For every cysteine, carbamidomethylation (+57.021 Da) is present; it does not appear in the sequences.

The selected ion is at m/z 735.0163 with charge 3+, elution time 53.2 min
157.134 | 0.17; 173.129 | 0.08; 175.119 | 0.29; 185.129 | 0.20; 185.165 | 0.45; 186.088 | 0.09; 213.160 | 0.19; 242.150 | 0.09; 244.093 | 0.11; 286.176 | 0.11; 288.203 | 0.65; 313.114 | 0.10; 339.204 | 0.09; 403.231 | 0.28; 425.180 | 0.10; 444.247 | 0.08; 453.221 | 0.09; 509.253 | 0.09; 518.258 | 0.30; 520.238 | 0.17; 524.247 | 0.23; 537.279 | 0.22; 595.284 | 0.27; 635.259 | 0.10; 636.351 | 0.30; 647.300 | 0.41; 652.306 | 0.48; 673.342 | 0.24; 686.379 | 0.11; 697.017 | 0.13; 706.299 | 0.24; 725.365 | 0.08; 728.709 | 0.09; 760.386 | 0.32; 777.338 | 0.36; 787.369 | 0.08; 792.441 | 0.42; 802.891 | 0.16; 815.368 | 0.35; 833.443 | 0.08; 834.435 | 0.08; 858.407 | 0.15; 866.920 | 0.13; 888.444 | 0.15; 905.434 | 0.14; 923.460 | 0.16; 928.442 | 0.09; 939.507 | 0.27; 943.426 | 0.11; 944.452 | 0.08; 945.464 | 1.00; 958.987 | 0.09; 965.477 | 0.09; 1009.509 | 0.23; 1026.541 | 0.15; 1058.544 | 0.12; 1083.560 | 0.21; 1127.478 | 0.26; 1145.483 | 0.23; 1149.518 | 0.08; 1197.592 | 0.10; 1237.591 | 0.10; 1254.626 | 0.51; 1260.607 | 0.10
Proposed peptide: HSAEVAGYQDSIGQLEN(+0.98)DLR
Match confidence: near certain
Calculated monoisotopic mass: 2202.0189 Da
Precursor mass error: +3.7 ppm
Explained intensity: 47%
From protein: Alpha-internexin (INA, Q16352)
Fragment assignments: 175.119 = y1; 288.203 = y2; 403.231 = y3; 518.258 = y4; 647.300 = y5; 760.386 = y6; 888.444 = y7; 945.464 = y8; 1058.544 = y9; 1260.607 = y11; 425.180 = b4; 524.247 = b5; 595.284 = b6; 652.306 = b7; 815.368 = b8; 943.426 = b9; 1145.483 = b11; 928.442 = y8-NH3; 1127.478 = b11-H2O; 787.369 = a8; 186.088 = int. GQ; 242.150 = int. QL; 244.093 = int. QD

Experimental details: The study covers Homo sapiens and Mus musculus. The study maps the composition of the excitatory synapse by proteomics of postsynaptic density (PSD) preparations from human iPSC-derived induced neurons and third-trimester fetal human cortex. It also maps the interactors of the neurodevelopmental disorder proteins CUL3 and DDX3X by immunoprecipitation from adult mouse cortex, with IgG as control. Sample details: strain: hiPSC-derived induced neurons; material: induced neurons; time: 3 weeks; extract: postsynaptic density fraction. Proteins were cut into peptides with trypsin. Peptides were fragmented with HCD and the spectra were recorded on Q Exactive.